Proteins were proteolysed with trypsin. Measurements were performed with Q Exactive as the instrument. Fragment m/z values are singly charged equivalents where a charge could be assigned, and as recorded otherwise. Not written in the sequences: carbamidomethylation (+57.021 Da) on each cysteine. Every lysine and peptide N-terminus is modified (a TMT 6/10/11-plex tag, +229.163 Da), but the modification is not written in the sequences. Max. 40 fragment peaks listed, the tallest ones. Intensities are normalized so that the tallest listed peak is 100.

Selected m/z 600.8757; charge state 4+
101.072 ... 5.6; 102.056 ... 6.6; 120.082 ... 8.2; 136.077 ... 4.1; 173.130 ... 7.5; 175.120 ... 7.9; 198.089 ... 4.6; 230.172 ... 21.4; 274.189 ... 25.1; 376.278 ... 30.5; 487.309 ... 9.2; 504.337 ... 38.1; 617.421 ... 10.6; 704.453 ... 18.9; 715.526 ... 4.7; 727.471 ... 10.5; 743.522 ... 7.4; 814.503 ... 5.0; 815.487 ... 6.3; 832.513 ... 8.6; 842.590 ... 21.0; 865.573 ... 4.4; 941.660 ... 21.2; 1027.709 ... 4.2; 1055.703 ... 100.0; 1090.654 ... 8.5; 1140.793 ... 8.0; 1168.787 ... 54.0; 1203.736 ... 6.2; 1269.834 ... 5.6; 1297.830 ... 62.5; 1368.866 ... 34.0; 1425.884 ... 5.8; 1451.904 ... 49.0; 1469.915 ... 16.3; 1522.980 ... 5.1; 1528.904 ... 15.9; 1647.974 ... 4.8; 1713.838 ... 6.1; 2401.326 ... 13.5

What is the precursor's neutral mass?
Neutral mass = 4 × (m/z − 1.00728) = 2399.474 Da.

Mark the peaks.
y1 = 376.28 | y2 = 504.34 | y3 = 617.42 | y4 = 704.45 | y5 = 832.51 | b3 = 743.52 | b4 = 842.59 | b5 = 941.66 | b6 = 1055.70 | b7 = 1168.79 | b8 = 1297.83 | b9 = 1368.87 | b10 = 1469.92 | y2-NH3 = 487.31 | y5-H2O = 814.50 | y5-NH3 = 815.49 | b10-H2O = 1451.90 | a3 = 715.53 | a6 = 1027.71 | a7 = 1140.79 | a8 = 1269.83 | imm. Q = 101.07 | imm. E = 102.06 | tag ion = 230.17

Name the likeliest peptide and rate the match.
KGVVVNIEATVQSIQK, very high, 99%

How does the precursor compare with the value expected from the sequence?
Using the theoretical m/z of 600.8753, one obtains an error of +0.7 ppm.

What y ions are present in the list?
y1, y2, y3, y4 and y5.

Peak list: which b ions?
b3, b4, b5, b6, b7, b8, b9 and b10.

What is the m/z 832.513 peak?
m/z 832.513 is identified as y5, representing the last 5 residues (QSIQK), charge 1+.